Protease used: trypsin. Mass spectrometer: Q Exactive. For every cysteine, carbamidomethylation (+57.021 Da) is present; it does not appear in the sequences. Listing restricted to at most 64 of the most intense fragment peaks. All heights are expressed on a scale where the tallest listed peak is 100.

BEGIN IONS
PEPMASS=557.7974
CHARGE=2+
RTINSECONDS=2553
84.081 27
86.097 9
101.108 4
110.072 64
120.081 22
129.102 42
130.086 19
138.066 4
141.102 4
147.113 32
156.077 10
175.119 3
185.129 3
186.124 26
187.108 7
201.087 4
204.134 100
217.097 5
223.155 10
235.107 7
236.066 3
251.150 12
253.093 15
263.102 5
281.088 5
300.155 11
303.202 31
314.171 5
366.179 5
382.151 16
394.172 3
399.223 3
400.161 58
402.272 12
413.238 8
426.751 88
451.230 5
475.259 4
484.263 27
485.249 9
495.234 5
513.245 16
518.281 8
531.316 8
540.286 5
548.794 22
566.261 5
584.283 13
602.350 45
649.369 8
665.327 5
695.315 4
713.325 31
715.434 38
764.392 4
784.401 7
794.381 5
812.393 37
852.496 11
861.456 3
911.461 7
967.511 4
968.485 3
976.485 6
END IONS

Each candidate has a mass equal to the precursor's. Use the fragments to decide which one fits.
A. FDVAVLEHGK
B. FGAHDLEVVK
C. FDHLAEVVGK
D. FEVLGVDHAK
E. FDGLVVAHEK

C, i.e. FDHLAEVVGK.

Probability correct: 99%
Interpreted peaks:
  147.113 y1
  204.134 y2
  303.202 y3
  402.272 y4
  531.316 y5
  602.350 y6
  715.434 y7
  852.496 y8
  426.751 y8^2
  967.511 y9
  484.263 y9^2
  263.102 b2
  400.161 b3
  513.245 b4
  584.283 b5
  713.325 b6
  812.393 b7
  911.461 b8
  968.485 b9
  129.102 y1-H2O
  130.086 y1-NH3
  186.124 y2-H2O
  187.108 y2-NH3
  475.259 y9-H2O^2
  382.151 b3-H2O
  495.234 b4-H2O
  695.315 b6-H2O
  794.381 b7-H2O
  235.107 a2
  485.249 a4
  784.401 a7
  548.794 p-H2O^2
  185.129 int. LA
  201.087 int. AE
  223.155 int. HL-CO
  251.150 int. HL
  253.093 int. DH
  300.155 int. AEV
  314.171 int. LAE
  366.179 int. DHL
  399.223 int. AEVV
  413.238 int. LAEV
  451.230 int. HLAE
  84.081 immonium K-NH3
  86.097 immonium L/I
  101.108 immonium K
  110.072 immonium H
  120.081 immonium F